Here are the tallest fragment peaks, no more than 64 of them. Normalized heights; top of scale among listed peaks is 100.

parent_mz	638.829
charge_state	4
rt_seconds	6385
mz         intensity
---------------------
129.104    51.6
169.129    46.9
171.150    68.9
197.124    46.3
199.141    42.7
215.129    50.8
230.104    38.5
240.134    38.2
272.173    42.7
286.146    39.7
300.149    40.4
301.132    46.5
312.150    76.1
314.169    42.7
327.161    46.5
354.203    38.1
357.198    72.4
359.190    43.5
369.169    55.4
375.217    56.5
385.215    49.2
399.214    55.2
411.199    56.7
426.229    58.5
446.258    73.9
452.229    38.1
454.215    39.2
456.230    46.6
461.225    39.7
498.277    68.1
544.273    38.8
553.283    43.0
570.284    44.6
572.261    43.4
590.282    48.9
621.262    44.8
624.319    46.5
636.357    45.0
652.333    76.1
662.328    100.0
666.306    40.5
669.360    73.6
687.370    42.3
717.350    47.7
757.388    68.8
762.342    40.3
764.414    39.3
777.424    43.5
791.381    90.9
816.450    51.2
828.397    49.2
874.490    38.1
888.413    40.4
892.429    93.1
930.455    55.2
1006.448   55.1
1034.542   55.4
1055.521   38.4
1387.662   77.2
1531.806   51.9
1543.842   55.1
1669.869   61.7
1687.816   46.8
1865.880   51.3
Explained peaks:
y3 +VEK	375.217
y4 +A	446.258
y6 +TD	662.328
y7 +E	791.381
y8 +T	892.429
y9 +N	1006.448
y13	1387.662
y16 +DGK	1687.816
b2 +VV	199.141
b3 +D	314.169
b4 +A	385.215
b7 +LGN	669.360
y18-H2O	1865.880
b7-NH3	652.333
a2	171.150
Best match: VVDALGNPVDGKGPLNNTETDAVEK, probability 0.90
Modifications: none
Molecular formula: C108H178N30O41
Calculated monoisotopic mass: 2551.2766 Da
Bonds covered: 12 of 24
Observed mass: 2551.287 Da
Residues whose order the peaks leave open: L5-N7, P8-V9, D10-K12, G13-N16, T20-D21, V23-K25

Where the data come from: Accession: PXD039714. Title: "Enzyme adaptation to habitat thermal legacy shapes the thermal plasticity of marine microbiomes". Sediment microbial proteins extracted, stacking SDS-PAGE gel, in-gel trypsin digestion, C18 StageTip desalting, nanoLC C18 (75 µm x 15 cm) on TripleTOF 5600, searched against site metagenomes. Sample conditions: organism: marine sediment microbial community; material: marine sediment proteome. Peptides were produced with trypsin as the protease. Instrument of acquisition: TripleTOF 5600.